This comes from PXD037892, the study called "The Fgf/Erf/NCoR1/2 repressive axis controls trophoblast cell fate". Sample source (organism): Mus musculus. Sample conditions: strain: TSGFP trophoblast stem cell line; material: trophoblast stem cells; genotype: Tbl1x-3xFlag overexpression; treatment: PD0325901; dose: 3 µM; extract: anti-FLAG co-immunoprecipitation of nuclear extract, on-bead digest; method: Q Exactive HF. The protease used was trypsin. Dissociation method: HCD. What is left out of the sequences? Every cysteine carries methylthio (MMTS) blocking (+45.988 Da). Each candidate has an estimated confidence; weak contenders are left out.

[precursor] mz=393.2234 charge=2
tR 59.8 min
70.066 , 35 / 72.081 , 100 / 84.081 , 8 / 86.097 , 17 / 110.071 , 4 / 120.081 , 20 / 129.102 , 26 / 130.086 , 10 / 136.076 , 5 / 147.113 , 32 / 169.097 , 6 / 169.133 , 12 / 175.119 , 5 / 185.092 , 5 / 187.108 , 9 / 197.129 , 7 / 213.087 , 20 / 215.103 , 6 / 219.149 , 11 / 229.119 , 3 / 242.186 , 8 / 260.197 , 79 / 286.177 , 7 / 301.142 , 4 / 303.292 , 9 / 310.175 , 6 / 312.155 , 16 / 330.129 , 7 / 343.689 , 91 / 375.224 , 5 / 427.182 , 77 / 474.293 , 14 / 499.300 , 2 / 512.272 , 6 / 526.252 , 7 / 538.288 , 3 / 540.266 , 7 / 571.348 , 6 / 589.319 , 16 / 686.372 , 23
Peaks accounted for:
Imm-V	72.081
y6^2	343.689
y2	260.197
internal PDVD	427.182
Imm-P	70.066
y1	147.113
y1-H2O	129.102
y6	686.372
internal PD	213.087
Imm-L/I	86.097
y5	589.319
b3	312.155
y4	474.293
a2	169.133
y1-NH3	130.086
internal DV-CO	187.108
Imm-K-NH3	84.081
y2-H2O	242.186
internal PDVDI	540.266
b5	526.252
b2	197.129
internal DVD	330.129
internal DV	215.103
internal PD-CO	185.092
y3	375.224
internal DI	229.119
Candidates: {"VPDVDIK": 0.90}
Modified residues: none | Chemical formula: C35H60N8O12 | Calculated mass: 784.4331 Da | Explained intensity: 87% | Bond coverage: 6 of 6 | Measured neutral mass: 784.432 Da